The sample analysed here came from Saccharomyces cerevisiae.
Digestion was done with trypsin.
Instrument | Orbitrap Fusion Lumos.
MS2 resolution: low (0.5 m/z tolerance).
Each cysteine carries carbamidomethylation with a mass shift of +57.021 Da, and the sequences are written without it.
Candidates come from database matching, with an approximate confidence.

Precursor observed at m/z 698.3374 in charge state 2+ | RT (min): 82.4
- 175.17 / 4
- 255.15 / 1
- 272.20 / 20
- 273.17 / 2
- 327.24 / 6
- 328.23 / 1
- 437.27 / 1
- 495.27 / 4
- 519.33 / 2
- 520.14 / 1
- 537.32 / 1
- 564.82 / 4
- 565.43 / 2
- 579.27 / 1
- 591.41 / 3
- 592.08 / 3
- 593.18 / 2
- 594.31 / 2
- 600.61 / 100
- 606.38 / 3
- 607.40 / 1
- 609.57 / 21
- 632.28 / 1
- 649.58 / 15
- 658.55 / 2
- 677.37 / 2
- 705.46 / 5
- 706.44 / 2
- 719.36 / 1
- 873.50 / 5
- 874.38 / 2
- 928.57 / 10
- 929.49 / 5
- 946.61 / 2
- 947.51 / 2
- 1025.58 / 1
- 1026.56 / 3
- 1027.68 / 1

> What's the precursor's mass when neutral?
The neutral mass is 1394.660 Da, from (m/z − 1.00728) × 2.

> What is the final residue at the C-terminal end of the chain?
The residue is arginine (R).

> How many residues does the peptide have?
Its length is 12 residues.

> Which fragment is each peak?
ion	m/z
y1+	175.17
y2+	272.20
b3+	327.24
y5-H3PO4+	495.27
b5-H2O+	519.33
b6-H3PO4+	606.38
b7-H3PO4+	705.46
b10-H3PO4+	1026.56
parent-H3PO4++	649.58
b5-H2O+ iso1	520.14
b6-H3PO4+ iso1	607.40
b7-H3PO4+ iso1	706.44
b10-H3PO4+ iso1	1027.68

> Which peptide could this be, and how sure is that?
* VARPLS(+79.97)VPGS(+79.97)PR (99%)

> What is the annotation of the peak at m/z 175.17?
mz=175.17; ion=y1+; description=the last residue (R), charge 1+

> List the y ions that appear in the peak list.
y1 and y2.